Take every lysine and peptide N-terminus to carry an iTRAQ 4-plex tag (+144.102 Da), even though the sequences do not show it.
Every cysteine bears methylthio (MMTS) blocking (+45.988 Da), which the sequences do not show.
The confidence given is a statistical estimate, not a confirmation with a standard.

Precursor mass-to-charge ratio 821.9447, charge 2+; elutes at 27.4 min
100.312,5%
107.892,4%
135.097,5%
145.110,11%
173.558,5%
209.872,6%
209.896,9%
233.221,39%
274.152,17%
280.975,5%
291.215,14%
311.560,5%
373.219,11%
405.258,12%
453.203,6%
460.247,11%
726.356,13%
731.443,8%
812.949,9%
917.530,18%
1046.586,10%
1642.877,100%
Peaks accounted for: 1642.877 [precursor]; 917.530 [y6]; 274.152 [b1]; 291.215 [y1]; 726.356 [b5]; 405.258 [y2]; 145.110 [cleaved tag]; 460.247 [b3]; 373.219 [b2]; 1046.586 [y7]; 812.949 [precursor-H2O++]; 731.443 [y5]
Plausible peptides: {"EVSHEWNLVNK": 0.99}
Modified residues: only the fixed ones
Calculated monoisotopic mass: 1641.8718 Da
Observed mass: 1641.875 Da
Order taken from the database: N7-V9

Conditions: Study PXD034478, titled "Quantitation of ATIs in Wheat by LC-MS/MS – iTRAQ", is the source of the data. Species listed for the study: Triticum aestivum and Triticum turgidum subsp. durum. Conditions of this sample: material: wholemeal flour (grain); extract: total extractable protein (50% 1-propanol, Tris-HCl, DTT), tryptic peptides; itraq mix: control cultivar (114, 116) and ATI-silenced line (115, 117). The proteins had been digested by trypsin. Spectrometer: Q Exactive HF.